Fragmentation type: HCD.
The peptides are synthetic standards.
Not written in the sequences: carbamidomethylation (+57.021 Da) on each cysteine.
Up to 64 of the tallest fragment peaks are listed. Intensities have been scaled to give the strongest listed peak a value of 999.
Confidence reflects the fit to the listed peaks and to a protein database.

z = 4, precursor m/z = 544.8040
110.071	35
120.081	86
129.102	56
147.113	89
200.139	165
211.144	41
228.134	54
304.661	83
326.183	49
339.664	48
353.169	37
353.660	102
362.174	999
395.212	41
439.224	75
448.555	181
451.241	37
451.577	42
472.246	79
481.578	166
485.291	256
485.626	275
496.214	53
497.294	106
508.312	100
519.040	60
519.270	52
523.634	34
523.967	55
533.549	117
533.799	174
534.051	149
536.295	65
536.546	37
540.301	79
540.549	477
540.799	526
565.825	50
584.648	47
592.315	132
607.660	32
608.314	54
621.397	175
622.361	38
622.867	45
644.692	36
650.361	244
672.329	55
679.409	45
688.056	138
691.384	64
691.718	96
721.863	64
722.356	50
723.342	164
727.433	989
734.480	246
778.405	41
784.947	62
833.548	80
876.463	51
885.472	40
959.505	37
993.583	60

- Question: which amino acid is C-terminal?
  Lysine, written K.

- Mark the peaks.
  362.174 b6^2+, 727.433 y12^2+, 540.799 p-17^4+ 13C, 540.549 p-17^4+, 485.626 y12^3+ 13C, 485.291 y12^3+, 734.480 y6, 650.361 y16^3+, 448.555 b11^3+, 621.397 y5, 481.578 b12^3+, 200.139 a2, 723.342 b6, 688.056 y17^3+, 592.315 b10^2+, 497.294 y8^2+, 353.660 b6-17^2+, 508.312 y4, 147.113 y1, 120.081 immonium F, 304.661 b5^2+, 833.548 y7, 540.301 p-18^4+, 721.863 b12^2+, 784.947 y13^2+, 993.583 y8, 129.102 y1-18, 523.967 y13^3+ 13C, 672.329 b11^2+, 608.314 b5, 228.134 b2, 496.214 internal KDHD, 519.270 b13^3+, 876.463 b15-18^2+, 565.825 y9^2+, 622.867 y10^2+ 13C, 395.212 b10^3+, 778.405 b13^2+, 211.144 internal PL, 885.472 b15^2+, 622.361 y10^2+, 353.169 b6-18^2+, 110.071 immonium H, 523.634 y13^3+, 607.660 y15^3+

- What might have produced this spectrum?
  NLKDHDPLIHCVLLTFLK
Confidence in the match: 99%